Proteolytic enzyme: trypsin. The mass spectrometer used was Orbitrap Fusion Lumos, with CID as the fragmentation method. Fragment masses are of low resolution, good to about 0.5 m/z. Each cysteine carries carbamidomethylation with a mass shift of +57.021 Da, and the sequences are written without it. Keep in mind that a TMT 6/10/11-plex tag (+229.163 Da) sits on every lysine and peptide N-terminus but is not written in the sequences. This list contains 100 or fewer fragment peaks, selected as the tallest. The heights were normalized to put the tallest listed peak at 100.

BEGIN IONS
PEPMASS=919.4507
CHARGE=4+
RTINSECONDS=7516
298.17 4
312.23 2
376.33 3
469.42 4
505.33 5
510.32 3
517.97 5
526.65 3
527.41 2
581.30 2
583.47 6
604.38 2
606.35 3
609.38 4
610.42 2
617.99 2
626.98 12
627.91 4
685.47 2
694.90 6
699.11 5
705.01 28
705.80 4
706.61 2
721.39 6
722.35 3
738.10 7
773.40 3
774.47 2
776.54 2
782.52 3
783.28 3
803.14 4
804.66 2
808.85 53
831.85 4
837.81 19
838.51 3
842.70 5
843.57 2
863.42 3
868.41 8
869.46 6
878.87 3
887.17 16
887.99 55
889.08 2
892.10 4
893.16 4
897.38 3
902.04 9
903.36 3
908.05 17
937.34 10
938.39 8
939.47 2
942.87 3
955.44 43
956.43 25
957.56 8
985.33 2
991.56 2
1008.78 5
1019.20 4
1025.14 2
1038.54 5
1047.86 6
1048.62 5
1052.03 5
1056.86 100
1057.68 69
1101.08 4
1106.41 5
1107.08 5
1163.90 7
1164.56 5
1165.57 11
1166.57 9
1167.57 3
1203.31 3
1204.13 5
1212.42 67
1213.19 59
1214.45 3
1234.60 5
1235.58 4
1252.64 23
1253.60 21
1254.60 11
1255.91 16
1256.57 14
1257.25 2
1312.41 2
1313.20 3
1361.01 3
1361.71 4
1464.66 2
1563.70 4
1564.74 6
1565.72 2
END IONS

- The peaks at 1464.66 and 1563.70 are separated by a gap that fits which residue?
  The gap is 99.04, which matches valine (V), residue mass 99.07.

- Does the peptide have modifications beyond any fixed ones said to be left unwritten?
  No, none.

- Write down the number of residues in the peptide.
  Its length is 29 residues.

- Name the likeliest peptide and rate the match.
  CSEDFSPLSPDVPMTVNTVDHSHSTTVEK
Conf.: 99%
Lower-ranked matches: none in contention

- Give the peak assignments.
  y1 = 376.33; y2 = 505.33; y3 = 604.38; b3 = 606.35; b9^2+ = 626.98; y17^3+ = 705.01; b4 = 721.39; b4 13C = 722.35; y20^3+ = 808.85; y21^3+ = 837.81; b5 = 868.41; b5 13C = 869.46; y14^2+ = 892.10; b6-H2O = 937.34; b6-H2O 13C = 938.39; b6 = 955.44; b6 13C = 956.43; y17^2+ = 1056.86; b8 = 1165.57; b8 13C = 1166.57; y20^2+ = 1212.42; b9-H2O = 1234.60; b9-H2O 13C = 1235.58; b9 = 1252.64; b9 13C = 1253.60; y21^2+ = 1255.91; b11 = 1464.66; b12 = 1563.70

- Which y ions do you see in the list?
  y1, y2, y3, y14, y17, y20 and y21.

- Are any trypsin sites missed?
  None.